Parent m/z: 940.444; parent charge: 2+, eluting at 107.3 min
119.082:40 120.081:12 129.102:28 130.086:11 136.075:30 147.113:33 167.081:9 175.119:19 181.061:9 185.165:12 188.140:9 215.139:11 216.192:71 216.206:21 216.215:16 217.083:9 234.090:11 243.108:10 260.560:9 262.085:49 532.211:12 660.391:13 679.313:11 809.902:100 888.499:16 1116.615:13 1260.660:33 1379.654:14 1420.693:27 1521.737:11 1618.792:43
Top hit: TC[Carbamidomethyl]PTC[Carbamidomethyl]GSEVLDEGTLIK
Est. probability: 99%
PTMs: carbamidomethylation on C2 and carbamidomethylation on C5
Formula: C77H130N20O30S2
Intensity explained: 57%
Bond coverage: 8 of 16
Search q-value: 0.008
Precursor neutral mass: 1878.873 Da
Peptide ends: one end was not made by the enzyme
Order not shown by the fragments: T1-C2, G6-S7, E8-V9, L10-D11, E12-I16
Peak assignments: 147.113 -> y1, 660.391 -> y6, 888.499 -> y8, 1116.615 -> y10, 1260.660 -> y12, 1420.693 -> y13, 1521.737 -> y14, 1618.792 -> y15, 809.902 -> y15^2, 262.085 -> b2, 129.102 -> y1-H2O, 130.086 -> y1-NH3, 234.090 -> a2, 215.139 -> int(TL), 217.083 -> int(SE)

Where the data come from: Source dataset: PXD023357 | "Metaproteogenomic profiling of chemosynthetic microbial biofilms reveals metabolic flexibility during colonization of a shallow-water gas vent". Recorded for this sample: organism: microbial mat metagenome (Epsilon- and Gammaproteobacteria); material: filamentous microbial biofilm; setting: shallow-water marine gas vent, about 3 m depth; extract: total protein, Laemmli buffer and urea, in-gel trypsin digest; method: label-free nanoLC-MS/MS, C18, Q Exactive HF, data-dependent acquisition. Proteolytic enzyme: trypsin.